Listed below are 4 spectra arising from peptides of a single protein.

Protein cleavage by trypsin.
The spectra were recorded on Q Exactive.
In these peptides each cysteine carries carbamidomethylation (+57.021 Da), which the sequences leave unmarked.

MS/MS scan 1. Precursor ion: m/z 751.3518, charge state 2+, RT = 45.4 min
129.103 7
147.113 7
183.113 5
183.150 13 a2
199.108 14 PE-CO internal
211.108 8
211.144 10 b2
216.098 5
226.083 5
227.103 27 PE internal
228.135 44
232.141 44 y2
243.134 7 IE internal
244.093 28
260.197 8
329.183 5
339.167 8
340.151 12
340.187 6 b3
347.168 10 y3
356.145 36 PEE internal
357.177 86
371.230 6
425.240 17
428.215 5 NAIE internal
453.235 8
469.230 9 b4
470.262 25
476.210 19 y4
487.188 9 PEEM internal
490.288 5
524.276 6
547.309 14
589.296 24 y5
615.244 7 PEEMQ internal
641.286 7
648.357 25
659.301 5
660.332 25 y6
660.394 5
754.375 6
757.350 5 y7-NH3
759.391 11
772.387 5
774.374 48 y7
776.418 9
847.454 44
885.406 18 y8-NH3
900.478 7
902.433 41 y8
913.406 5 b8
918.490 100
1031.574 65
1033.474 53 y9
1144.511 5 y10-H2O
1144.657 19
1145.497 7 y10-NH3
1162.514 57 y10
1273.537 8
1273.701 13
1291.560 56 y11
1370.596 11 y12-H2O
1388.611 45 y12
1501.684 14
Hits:
1) LPEEMQNAIEDGR - 0.99
Apparently also in the isolation window: INELIAAQTGTEIK, 2+, precursor 750.92. Ions: y1 (147.113), b2 (228.135), y2 (260.197), b3 (357.177), b4 (470.262), y4 (490.288), y5 (547.309), y6 (648.357), y7 (776.418), y8 (847.454), y9 (918.490), y10 (1031.574), y11 (1144.657), y12 (1273.701)

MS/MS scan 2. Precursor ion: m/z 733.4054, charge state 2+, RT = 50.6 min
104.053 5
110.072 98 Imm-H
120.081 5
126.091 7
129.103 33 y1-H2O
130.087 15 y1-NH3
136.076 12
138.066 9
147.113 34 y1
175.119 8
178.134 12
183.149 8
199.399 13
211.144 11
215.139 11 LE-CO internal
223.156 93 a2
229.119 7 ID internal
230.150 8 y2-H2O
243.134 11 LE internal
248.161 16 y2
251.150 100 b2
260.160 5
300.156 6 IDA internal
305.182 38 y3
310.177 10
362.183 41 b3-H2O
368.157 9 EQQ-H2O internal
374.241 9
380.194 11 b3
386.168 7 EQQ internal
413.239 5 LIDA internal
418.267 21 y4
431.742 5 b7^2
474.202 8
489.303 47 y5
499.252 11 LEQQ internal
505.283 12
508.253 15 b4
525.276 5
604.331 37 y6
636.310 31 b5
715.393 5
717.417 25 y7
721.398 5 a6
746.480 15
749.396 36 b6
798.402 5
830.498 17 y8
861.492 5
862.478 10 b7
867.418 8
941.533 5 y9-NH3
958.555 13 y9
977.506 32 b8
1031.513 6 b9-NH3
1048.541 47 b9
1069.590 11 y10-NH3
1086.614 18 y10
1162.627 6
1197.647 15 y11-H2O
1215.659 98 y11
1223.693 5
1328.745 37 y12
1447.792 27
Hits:
1) HLEQQLIDALGTK - 0.99

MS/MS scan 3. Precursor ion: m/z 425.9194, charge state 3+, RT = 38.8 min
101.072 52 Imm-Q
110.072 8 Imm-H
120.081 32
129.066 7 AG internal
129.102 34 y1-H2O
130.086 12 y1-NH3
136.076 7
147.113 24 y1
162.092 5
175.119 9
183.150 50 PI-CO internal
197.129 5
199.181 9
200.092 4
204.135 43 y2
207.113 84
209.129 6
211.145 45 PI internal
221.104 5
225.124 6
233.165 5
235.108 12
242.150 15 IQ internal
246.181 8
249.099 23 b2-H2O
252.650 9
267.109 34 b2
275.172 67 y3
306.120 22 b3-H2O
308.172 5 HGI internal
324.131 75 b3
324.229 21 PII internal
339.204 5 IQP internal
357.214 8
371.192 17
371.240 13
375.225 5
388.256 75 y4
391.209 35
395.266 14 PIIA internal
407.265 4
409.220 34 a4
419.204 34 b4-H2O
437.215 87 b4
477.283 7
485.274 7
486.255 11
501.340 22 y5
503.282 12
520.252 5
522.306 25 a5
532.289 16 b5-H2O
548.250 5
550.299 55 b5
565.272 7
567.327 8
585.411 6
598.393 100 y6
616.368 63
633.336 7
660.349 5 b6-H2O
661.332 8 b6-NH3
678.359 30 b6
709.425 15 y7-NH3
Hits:
1) EHGIIQPIIAGK - 0.99

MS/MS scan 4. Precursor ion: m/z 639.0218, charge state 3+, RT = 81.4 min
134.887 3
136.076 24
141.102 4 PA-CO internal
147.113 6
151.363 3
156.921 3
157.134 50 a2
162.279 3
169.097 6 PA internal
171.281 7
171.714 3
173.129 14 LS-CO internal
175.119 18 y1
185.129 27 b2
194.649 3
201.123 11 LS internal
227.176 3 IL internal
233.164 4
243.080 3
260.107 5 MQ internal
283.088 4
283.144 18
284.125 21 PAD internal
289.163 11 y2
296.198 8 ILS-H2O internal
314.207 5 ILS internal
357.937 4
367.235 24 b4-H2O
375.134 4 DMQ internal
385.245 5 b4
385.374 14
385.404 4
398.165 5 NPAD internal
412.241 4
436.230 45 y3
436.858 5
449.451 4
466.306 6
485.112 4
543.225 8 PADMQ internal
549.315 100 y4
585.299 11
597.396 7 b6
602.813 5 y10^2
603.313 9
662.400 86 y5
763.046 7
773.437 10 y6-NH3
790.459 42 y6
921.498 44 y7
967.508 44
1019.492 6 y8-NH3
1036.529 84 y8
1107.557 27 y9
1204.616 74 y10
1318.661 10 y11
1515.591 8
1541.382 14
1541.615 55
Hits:
1) AILSLVNPADMQILFNR - 0.99

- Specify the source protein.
  ParB/RepB/Spo0J family partition protein (parB, A0A0B7GWC7, Treponema phagedenis).

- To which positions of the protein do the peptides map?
  EHGIIQPIIAGK (70-81), LPEEMQNAIEDGR (176-188), AILSLVNPADMQILFNR (196-212), HLEQQLIDALGTK (259-271).

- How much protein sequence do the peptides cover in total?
  55 of the 303 residues, or 18%.